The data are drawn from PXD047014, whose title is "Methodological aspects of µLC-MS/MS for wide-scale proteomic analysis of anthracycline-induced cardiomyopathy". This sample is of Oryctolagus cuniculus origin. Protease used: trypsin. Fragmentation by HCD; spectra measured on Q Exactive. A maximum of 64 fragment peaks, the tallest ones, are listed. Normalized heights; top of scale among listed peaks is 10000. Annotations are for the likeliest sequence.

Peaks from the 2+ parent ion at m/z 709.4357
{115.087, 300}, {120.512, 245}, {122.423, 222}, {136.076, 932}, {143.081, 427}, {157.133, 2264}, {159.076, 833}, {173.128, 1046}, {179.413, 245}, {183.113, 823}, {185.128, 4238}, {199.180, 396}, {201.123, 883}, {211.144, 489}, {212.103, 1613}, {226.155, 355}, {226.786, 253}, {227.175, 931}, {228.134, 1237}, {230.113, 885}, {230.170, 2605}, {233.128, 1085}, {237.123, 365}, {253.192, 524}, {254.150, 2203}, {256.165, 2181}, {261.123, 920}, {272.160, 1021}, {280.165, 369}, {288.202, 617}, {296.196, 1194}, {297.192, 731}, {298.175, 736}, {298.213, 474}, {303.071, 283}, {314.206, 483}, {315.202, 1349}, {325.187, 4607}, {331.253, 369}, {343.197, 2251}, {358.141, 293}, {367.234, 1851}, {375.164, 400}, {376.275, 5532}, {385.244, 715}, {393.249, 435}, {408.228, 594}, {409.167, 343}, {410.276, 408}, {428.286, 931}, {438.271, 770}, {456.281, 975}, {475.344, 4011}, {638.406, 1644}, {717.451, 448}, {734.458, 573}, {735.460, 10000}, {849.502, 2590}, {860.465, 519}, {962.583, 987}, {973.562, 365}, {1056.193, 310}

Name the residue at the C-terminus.
Lysine (K).

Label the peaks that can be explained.
| m/z | ion |
|---|---|
| 376.275 | y1 +K[+229.1629] |
| 475.344 | y2 +V |
| 638.406 | y3 +Y |
| 735.460 | y4 +P |
| 849.502 | y5 +N |
| 962.583 | y6 +L |
| 185.128 | b2 +LA |
| 256.165 | b3 +A |
| 343.197 | b4 +S |
| 456.281 | b5 +I |
| 717.451 | y4-H2O |
| 325.187 | b4-H2O |
| 438.271 | b5-H2O |
| 157.133 | a2 |
| 315.202 | a4 |
| 428.286 | a5 |
| 115.087 | internal AA-CO |
| 143.081 | internal AA |
| 159.076 | internal AS |
| 173.128 | internal SI-CO |
| 183.113 | internal SI-H2O |
| 199.180 | internal IL-CO |
| 201.123 | internal SI |
| 212.103 | internal NP |
| 227.175 | internal IL |
| 228.134 | internal LN |
| 230.113 | internal AAS |
| 233.128 | internal PY-CO |
| 254.150 | internal ASI-H2O |
| 261.123 | internal PY |
| 272.160 | internal ASI |
| 296.196 | internal SIL-H2O |
| 314.206 | internal SIL |
| 375.164 | internal NPY |
| 385.244 | internal ASIL |
| 136.076 | Y immonium |
| 230.170 | whole tag |

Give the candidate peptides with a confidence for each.
1) LAASILNPYVK[+229.1629] | 99%

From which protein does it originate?
ATP synthase peripheral stalk subunit OSCP, mitochondrial (ATP5PO, A0A5F9C153), residues 74 to 84; the same sequence is also encoded elsewhere (other genes: 1).

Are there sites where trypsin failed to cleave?
The peptide contains none.

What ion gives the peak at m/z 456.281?
At m/z 456.281: b5, corresponding to the first 5 residues (LAASI), charge 1+.

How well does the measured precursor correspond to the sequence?
Calculated m/z 709.4344 implies an error of +1.8 ppm.